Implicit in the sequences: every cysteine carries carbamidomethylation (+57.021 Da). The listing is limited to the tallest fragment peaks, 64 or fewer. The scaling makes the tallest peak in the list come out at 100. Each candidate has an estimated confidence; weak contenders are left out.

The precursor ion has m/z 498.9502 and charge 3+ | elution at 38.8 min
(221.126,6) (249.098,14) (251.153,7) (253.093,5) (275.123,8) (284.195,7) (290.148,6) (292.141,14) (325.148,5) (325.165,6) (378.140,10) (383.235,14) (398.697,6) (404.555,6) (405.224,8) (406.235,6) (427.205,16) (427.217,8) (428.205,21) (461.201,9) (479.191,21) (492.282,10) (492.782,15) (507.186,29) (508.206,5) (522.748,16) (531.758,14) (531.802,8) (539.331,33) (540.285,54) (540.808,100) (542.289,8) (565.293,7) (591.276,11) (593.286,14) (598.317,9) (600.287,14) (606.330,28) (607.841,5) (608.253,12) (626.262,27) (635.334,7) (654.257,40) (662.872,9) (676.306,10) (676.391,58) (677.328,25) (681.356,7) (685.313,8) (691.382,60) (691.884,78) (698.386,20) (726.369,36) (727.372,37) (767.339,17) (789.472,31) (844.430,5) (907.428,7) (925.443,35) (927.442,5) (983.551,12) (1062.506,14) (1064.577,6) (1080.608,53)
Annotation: 539.331: y5, 676.391: y6 +H, 789.472: y7 +I, 983.551: y9 +GH, 492.282: y9^2, 1080.608: y10 +P, 540.808: y10^2, 606.330: y11^2 +M, 404.555: y11^3, 662.872: y12^2 +I, 691.382: y13^2 +G, 284.195: b3 +IGI, 292.141: internal-PGH, 405.224: internal-PGHI, 698.386: internal-PGHIHR, 691.884: y13^2+i
Best match: IGIMPGHIHRPGPI
Estimated confidence: 99%
Calculated monoisotopic mass: 1493.8289 Da
Precursor neutral mass: 1493.829 Da
Specificity: one end was not made by the enzyme

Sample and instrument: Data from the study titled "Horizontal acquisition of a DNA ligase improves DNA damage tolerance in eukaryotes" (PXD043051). The biological material was derived from Adineta vaga. The sample: material: whole animal soluble protein extract. Digest: trypsin. Run on timsTOF Pro.